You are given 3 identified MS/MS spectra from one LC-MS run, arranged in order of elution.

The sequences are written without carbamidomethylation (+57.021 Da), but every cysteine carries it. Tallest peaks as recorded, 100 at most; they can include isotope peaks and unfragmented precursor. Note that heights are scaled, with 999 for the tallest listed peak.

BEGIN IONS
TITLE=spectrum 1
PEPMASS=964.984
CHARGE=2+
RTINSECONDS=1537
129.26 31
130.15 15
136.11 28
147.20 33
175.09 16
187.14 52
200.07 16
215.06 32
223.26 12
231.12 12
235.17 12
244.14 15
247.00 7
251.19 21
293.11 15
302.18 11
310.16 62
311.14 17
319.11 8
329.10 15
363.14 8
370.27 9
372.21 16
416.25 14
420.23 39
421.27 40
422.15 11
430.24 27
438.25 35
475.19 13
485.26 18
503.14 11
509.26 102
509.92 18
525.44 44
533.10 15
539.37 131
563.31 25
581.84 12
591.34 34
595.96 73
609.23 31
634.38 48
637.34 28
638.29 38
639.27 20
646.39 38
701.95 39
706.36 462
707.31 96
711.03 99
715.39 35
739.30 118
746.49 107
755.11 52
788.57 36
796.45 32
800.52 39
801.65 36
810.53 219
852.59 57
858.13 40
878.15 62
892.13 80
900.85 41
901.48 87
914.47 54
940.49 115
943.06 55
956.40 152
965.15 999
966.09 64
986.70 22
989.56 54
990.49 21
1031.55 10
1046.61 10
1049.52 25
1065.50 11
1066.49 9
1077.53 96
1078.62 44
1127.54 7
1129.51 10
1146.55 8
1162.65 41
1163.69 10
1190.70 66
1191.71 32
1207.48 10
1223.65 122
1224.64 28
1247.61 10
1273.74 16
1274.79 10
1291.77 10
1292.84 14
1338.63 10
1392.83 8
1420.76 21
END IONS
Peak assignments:
ion	m/z
y1+ +K	147.20
y2+ +Y	310.16
y3+ +Q	438.25
y4+ +A	509.26
y5+ +E	638.29
y6+ +T	739.30
y7+ +I	852.59
y8+ +H	989.56
y10+ +PH	1223.65
y11+ +D	1338.63
y14++ +YGR	858.13
y15++ +L	914.47
b2+ +TL	215.06
b5+ +YGR	591.34
b6+ +D	706.36
b8+ +PH	940.49
b9+ +H	1077.53
b9++	539.37
b10+ +I	1190.70
b10++	595.96
b11+ +T	1291.77
b11++	646.39
b12+ +E	1420.76
b12++	711.03
b13++ +A	746.49
b14++ +Q	810.53
b15++ +Y	892.13
y2-NH3+	293.11
y3-H2O+	420.23
y3-NH3+	421.27
b11-H2O+	1273.74
a2+	187.14
a5+	563.31
a9+	1049.52
a10+	1162.65
parent-H2O++	956.40
Imm-Y	136.11
y3-NH3+ isotope	422.15
y5+ isotope	639.27
b6+ isotope	707.31
y8+ isotope	990.49
b9+ isotope	1078.62
b10+ isotope	1191.71
y10+ isotope	1224.64
b11-H2O+ isotope	1274.79
Possible identities:
- TLYGRDPHHITEAQYK, confident
Modified residues: none
Explained intensity: 57%
Backbone bonds with an ion: 12 of 15

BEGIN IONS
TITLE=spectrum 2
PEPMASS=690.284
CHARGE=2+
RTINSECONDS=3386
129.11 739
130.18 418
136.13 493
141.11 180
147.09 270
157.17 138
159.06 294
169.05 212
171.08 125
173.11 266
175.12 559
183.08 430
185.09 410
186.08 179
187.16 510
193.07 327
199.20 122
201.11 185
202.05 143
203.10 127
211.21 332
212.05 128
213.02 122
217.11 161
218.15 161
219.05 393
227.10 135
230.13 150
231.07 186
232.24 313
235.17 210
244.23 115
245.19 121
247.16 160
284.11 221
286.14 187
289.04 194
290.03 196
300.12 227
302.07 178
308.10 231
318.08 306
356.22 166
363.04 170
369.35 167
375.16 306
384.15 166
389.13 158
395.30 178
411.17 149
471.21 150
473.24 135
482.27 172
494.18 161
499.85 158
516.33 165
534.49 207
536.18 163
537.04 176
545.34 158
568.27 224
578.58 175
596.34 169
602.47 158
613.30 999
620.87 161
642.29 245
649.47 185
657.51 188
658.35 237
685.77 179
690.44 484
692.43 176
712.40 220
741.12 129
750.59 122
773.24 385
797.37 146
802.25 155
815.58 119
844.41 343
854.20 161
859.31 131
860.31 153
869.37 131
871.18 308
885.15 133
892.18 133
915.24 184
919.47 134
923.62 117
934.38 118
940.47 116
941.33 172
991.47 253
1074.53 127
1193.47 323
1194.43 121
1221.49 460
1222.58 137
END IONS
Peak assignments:
ion	m/z
y1+ +K	147.09
y3+ +TF	395.30
y4+ +S	482.27
y5+ +C	642.29
y6+ +M	773.24
y7+ +A	844.41
y8+ +F	991.47
y10+ +DS	1193.47
b2+ +AD	187.16
b3+ +D	302.07
b4+ +S	389.13
b5+ +F	536.18
y1-H2O+	129.11
b2-H2O+	169.05
b3-H2O+	284.11
a2+	159.06
y10+ isotope	1194.43
Possible identities:
- ADDSFAMCSTFK, probable
Modified residues: only the fixed ones
Explained intensity: 21%
Backbone bonds with an ion: 9 of 11

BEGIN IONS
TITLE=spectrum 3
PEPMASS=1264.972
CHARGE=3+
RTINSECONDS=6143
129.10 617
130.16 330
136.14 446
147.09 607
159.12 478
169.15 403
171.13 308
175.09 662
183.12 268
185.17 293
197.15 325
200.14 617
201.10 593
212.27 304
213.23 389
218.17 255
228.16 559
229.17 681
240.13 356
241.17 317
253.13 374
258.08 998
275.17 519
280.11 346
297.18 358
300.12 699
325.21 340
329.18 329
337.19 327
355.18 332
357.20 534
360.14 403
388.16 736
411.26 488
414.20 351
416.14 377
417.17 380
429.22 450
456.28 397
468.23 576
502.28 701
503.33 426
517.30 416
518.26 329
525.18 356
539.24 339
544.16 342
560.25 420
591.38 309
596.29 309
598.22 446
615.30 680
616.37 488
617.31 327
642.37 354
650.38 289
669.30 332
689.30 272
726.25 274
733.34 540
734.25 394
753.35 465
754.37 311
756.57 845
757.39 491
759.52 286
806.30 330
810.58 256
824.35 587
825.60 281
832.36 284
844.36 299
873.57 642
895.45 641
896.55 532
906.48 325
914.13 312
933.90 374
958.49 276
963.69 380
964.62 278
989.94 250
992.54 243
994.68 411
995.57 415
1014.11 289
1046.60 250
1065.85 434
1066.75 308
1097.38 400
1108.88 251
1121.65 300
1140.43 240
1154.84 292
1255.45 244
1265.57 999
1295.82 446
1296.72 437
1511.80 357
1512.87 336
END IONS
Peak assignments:
ion	m/z
y1+ +R	175.09
y5+	517.30
y6+ +V	616.37
y7+ +H	753.35
y8+ +A	824.35
y9+ +A	895.45
y10+ +V	994.68
y13++ +FSA	650.38
y15+ +PD	1511.80
b2+ +EQ	258.08
b3+ +P	355.18
b15++	726.25
y2-H2O+	228.16
b5-H2O+	539.24
Imm-Y	136.14
y15+ isotope	1512.87
Possible identities:
- EQPMAGVSGATVADHVTAPVTYVPDFSAVAAHVASIAR, probable
Modified residues: none
Explained intensity: 18%
Backbone bonds with an ion: 12 of 37

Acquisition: organism=Mycolicibacterium smegmatis. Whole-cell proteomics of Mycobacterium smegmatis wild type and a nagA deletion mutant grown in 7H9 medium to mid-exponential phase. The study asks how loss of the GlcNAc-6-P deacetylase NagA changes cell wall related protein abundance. Peptides were produced with trypsin as the protease. Instrument = Orbitrap Fusion. Fragments were measured at unit resolution, so match them within 0.5 m/z.